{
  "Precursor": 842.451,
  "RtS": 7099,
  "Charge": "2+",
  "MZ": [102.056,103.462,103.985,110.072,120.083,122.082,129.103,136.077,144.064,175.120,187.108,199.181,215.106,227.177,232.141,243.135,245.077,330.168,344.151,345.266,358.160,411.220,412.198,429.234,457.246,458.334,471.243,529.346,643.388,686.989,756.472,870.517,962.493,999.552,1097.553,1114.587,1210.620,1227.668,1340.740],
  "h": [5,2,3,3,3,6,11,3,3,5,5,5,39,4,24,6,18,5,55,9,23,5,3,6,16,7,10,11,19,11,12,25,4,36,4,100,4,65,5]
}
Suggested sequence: VDELLDENLNAILGR (99%)
Mods: none; Elemental formula: C72H122N20O26; Calculated mass: 1682.8839 Da; Share of listed intensity explained: 82%; Bonds covered: 11 of 14; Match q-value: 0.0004; Order taken from the database: V1-D2, A11-L13
Assigned peaks: 102.056: E immonium, 175.120: y1, 187.108: a2, 199.181: internal LL-CO, 215.106: b2, 227.177: internal LL, 232.141: y2, 243.135: internal EL, 245.077: internal DE, 344.151: b3, 358.160: internal DEL, 471.243: internal DELL, 529.346: y5, 643.388: y6, 756.472: y7, 870.517: y8, 999.552: y9, 1097.553: y10-NH3, 1114.587: y10, 1227.668: y11, 1340.740: y12

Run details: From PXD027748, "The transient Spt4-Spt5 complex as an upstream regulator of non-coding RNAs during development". The sample was sourced from Paramecium tetraurelia. The study examines the role of the Spt4-Spt5 elongation complex in germline non-coding transcription during meiosis in Paramecium tetraurelia. Cells expressing 3xFLAG-tagged Spt4mB or Spt5m, and control cells, were harvested at the start of the sexual cycle, and anti-FLAG pull-downs were analysed by mass spectrometry to identify interacting proteins. Experimental condition: material: whole-cell extract; time: beginning of sexual cycle (meiosis); medium: WGP medium, then starved; extract: anti-FLAG immunoprecipitate. Protease used: trypsin. Instrument | Q Exactive.